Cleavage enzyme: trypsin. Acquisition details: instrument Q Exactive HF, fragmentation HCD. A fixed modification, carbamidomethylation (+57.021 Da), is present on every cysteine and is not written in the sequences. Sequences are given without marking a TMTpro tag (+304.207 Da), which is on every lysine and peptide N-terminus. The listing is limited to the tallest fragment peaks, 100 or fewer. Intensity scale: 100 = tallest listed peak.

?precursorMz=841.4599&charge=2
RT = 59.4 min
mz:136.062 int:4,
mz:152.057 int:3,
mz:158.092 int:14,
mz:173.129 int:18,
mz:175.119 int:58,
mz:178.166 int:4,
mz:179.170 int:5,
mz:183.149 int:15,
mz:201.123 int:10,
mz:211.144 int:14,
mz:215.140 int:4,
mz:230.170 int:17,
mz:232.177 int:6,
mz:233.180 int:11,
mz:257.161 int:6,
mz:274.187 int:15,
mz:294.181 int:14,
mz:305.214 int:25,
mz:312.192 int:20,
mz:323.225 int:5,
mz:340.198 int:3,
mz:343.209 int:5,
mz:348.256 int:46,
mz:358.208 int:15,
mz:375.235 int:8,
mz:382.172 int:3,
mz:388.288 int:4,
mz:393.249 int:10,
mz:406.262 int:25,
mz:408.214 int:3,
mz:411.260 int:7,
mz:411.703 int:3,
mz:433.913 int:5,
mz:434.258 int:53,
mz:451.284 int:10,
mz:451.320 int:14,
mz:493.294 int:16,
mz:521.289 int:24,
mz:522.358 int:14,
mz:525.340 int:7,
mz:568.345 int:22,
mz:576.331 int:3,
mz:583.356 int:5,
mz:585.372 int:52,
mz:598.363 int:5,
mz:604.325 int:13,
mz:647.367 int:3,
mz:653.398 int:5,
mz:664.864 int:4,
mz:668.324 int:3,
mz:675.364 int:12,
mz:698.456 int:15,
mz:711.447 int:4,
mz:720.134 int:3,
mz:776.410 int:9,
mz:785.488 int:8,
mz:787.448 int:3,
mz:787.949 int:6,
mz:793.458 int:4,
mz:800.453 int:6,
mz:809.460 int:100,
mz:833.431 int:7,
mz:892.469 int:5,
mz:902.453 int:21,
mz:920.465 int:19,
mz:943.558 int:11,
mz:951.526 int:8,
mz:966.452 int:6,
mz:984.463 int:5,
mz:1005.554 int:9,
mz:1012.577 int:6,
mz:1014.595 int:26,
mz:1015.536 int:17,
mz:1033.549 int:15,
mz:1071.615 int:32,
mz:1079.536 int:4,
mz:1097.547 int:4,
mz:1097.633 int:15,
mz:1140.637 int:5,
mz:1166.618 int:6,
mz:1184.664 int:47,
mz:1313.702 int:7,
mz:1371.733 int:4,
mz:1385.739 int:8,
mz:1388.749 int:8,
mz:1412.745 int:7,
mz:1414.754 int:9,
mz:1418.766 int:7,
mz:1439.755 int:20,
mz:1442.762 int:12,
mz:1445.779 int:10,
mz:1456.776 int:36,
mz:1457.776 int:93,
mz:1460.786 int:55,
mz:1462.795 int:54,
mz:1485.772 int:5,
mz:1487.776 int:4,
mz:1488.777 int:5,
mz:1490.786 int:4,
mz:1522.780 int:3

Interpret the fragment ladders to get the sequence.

Precursor: m/z 841.4599; charge: 2+; neutral mass: 1680.905 Da.

Stepping through the y ions from the C-terminus, beginning from water plus a proton (19.018):
y1 175.119: +156.101 = R
y2 274.187: +99.068 = V
y3 375.235: +101.048 = T
y5 585.372: +210.137 = maybe L/I + P; order not shown
y6 698.456: +113.084 = L/I
y7 785.488: +87.032 = S
y9 943.558: +158.070 = maybe A + S, or G + T; order not shown
y10 1014.595: +71.037 = A
Last y ion to MH+: 667.32 = an unread stretch

Reading the b ions from the N-terminus, with a proton (1.007) as the start:
b1 434.258: +433.251 = E with the terminal +304.21
b2 521.289: +87.031 = S
b3 668.324: +147.035 = M(+15.99)
b ion 984.463: +316.139 = maybe C(+57.02) + R; order not shown
b ion 1097.547: +113.084 = L/I

Sequence with mass gaps: ESM[Oxidation]A{158.070}SL{210.137}TVR. Mass does not tell L from I, so L stands for either.

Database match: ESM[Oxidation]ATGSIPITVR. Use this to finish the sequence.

TG weighs 158.069, for the gap of 158.070.
PI weighs 210.137, for the gap of 210.137.
Whole peptide: calculated 1680.904 Da, measured 1680.905.

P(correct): 0.99
Interpreted peaks:
158.092 → y1-NH3
175.119 → y1
257.161 → y2-NH3
274.187 → y2
294.181 → PIT-H2O internal
305.214 → intact tag
312.192 → PIT internal
358.208 → y3-NH3
375.235 → y3
393.249 → y7 2+
406.262 → a1
411.260 → SIPI internal
434.258 → b1
493.294 → a2
521.289 → b2
568.345 → y5-NH3
585.372 → y5
604.325 → b3-CH4SO
668.324 → b3
675.364 → b4-CH4SO
698.456 → y6
776.410 → b5-CH4SO
785.488 → y7
809.460 → p-CH4SO 2+
833.431 → b6-CH4SO
920.465 → b7-CH4SO
943.558 → y9
966.452 → b7-H2O
984.463 → b7
1014.595 → y10
1033.549 → b8-CH4SO
1079.536 → b8-H2O
1097.547 → b8
1097.633 → y11-CH4SO
1184.664 → y12-CH4SO